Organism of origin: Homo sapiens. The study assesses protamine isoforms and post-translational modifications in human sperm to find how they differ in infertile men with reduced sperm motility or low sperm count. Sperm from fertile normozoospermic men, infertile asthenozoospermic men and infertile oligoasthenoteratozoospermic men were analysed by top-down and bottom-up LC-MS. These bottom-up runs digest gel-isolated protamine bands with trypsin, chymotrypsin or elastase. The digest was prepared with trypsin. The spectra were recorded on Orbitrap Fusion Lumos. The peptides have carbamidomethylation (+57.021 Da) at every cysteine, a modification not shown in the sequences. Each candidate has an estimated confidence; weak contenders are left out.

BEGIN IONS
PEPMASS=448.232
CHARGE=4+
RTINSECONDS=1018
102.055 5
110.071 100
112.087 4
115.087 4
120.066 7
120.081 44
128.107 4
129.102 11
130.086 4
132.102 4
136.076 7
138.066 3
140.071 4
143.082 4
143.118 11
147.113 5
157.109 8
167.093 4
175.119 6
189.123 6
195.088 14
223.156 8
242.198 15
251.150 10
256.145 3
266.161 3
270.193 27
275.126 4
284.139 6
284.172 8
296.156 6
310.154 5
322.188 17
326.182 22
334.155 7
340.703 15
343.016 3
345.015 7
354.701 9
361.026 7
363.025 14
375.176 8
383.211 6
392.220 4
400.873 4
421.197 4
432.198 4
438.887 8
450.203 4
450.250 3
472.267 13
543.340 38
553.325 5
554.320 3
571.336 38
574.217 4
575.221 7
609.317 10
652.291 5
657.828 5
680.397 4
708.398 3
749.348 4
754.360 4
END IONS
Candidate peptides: {"HLAQHLNNDRNPLFT": "probable"}
Mods: none
Calculated mass: 1788.9020 Da
Bond coverage: 4 of 14
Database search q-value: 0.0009
Species: Homo sapiens
Peak labels:
* 102.055 = y1-H2O
* 110.071 = imm H
* 112.087 = imm R-NH3
* 120.066 = y1
* 120.081 = imm F
* 223.156 = a2
* 251.150 = b2
* 322.188 = b3
* 450.250 = b4